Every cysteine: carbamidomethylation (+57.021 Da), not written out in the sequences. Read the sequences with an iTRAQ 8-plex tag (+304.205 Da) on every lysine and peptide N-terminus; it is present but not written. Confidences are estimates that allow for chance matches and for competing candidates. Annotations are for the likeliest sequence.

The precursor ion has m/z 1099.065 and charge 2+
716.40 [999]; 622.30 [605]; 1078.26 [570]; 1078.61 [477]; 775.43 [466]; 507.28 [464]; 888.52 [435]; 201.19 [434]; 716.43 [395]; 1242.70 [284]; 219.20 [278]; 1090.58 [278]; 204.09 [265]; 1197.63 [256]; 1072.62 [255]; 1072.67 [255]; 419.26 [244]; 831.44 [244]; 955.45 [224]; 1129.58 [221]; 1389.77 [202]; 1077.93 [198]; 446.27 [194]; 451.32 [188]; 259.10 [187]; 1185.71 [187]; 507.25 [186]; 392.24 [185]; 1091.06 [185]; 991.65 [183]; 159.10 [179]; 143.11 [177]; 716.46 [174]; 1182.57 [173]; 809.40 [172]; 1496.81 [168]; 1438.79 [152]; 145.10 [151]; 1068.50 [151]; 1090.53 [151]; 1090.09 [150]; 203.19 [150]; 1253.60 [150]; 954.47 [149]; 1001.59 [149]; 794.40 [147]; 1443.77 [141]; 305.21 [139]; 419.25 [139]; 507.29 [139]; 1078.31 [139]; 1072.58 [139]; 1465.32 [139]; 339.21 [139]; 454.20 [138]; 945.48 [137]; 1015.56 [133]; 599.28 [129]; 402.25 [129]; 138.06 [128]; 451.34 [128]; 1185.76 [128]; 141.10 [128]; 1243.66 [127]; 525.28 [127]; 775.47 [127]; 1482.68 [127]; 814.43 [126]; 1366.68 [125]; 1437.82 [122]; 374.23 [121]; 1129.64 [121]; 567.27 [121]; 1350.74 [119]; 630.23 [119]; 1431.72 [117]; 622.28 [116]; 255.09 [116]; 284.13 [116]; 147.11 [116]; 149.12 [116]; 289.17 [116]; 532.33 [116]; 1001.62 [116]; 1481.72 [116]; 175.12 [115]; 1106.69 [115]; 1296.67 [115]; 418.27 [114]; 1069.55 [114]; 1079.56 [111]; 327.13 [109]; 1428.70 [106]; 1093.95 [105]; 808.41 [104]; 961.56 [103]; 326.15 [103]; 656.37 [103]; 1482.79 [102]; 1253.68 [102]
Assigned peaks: y1 (175.12), y3 (402.25), y7 (716.40), y8 (831.44), y10 (1015.56), y11 (1129.58), y12 (1242.70), y13 (1389.77), b1 (392.24), b2 (507.28), b3 (622.30), b5 (955.45), b7 (1182.57), b8 (1253.60), b9 (1366.68), b10 (1481.72), p-NH3^2+ (1090.53), whole tag (305.21)
Possible peptides:
- SDDWFLNALN[+0.9840]GSGLLNR (high)
Calculated mass: 2196.1118 Da | Bond coverage: 12 of 16 | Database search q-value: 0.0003 | Measured neutral mass: 2196.115 Da

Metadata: This one is from Arachis hypogaea. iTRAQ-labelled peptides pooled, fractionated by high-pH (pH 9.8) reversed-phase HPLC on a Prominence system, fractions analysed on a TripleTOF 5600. The protein sample was treated with trypsin for digestion. Note that the instrument was TripleTOF 5600.